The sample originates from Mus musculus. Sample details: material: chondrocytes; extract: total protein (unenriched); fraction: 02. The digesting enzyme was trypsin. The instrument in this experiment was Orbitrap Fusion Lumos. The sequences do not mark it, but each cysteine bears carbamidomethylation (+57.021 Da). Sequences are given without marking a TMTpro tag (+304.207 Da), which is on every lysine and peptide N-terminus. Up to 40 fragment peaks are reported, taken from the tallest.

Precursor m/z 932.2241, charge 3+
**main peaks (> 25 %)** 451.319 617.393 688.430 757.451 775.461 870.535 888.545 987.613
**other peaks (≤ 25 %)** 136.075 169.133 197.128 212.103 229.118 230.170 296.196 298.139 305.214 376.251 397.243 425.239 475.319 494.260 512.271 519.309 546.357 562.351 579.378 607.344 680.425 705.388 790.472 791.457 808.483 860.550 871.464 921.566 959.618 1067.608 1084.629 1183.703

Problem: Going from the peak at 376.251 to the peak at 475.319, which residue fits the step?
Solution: A gap of 99.068 fits valine (V), residue mass 99.068.

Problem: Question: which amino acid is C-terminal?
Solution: Lysine, i.e. K.

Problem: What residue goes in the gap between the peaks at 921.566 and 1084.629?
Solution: The separation is 163.063, consistent with tyrosine (Y) at residue mass 163.063.

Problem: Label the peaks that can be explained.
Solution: {"451.319": "y1+ +K", "579.378": "y2+ +Q", "680.425": "y3+ +T", "808.483": "y4+ +Q", "921.566": "y5+ +L", "1084.629": "y6+ +Y", "1183.703": "y7+ +V", "376.251": "b1+ +A", "475.319": "b2+ +V", "546.357": "b3+ +A", "617.393": "b4+ +A", "688.430": "b5+ +A", "775.461": "b6+ +S", "888.545": "b7+ +L", "987.613": "b8+ +V", "562.351": "y2-NH3+", "790.472": "y4-H2O+", "791.457": "y4-NH3+", "1067.608": "y6-NH3+", "757.451": "b6-H2O+", "870.535": "b7-H2O+", "860.550": "a7+", "959.618": "a8+", "169.133": "internal VP-CO", "197.128": "internal VP", "229.118": "internal VE", "296.196": "internal VPV", "397.243": "internal SLVP", "425.239": "internal PVVE", "512.271": "internal PVVES", "136.075": "imm. Y", "305.214": "cleaved tag"}

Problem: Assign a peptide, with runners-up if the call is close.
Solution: AVAAASLVPVVESLVYLQTQK (almost certain)

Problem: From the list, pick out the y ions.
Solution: y1, y2, y3, y4, y5, y6 and y7.

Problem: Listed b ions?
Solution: b1, b2, b3, b4, b5, b6, b7 and b8.

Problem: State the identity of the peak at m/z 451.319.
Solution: m/z 451.319 is y1+: the last residue (K), charge 1+.